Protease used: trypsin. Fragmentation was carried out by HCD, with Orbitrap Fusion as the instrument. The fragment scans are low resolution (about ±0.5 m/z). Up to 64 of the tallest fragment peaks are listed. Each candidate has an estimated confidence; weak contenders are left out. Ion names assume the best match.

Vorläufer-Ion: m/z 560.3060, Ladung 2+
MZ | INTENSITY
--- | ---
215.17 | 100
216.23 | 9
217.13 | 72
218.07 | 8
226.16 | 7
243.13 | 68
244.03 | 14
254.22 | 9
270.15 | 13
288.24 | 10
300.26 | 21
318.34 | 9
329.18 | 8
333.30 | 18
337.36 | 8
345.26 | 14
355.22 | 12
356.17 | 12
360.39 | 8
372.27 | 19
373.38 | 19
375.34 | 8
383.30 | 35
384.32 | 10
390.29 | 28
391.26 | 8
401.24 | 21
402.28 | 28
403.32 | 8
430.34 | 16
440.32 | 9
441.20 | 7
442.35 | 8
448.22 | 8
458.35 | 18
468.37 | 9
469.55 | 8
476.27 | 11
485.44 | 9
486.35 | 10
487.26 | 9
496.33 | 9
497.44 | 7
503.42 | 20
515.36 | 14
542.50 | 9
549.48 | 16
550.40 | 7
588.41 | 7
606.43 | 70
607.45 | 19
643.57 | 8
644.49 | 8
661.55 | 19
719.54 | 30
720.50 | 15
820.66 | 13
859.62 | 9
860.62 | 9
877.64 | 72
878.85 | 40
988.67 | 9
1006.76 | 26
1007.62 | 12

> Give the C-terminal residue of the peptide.
Threonine (T).

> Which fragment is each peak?
215.17 a2; 217.13 y2; 226.16 b2-NH3; 243.13 b2; 300.26 b3; 345.26 y3; 360.39 y7++; 383.30 b4-H2O; 384.32 b4-H2O 13C; 401.24 b4; 402.28 y4; 403.32 y4 13C; 496.33 b5-H2O; 549.48 y5; 550.40 y5 13C; 588.41 y6-H2O; 606.43 y6; 607.45 y6 13C; 719.54 y7; 720.50 y7 13C; 820.66 y8; 877.64 y9; 1006.76 y10; 1007.62 y10 13C

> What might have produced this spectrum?
LEGTIGFGKPT
Confidence: 0.99

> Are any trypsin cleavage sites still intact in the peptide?
The peptide contains none.

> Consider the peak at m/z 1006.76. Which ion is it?
m/z 1006.76 is y10: the last 10 residues (EGTIGFGKPT), charge 1+.

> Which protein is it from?
(thale cress) hypothetical protein (AT9943_LOCUS9383, A0A7G2EKA0), residues 57 to 67; number of other genes with the same peptide: 2.

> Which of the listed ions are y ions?
y2, y3, y4, y5, y6, y7, y8, y9 and y10.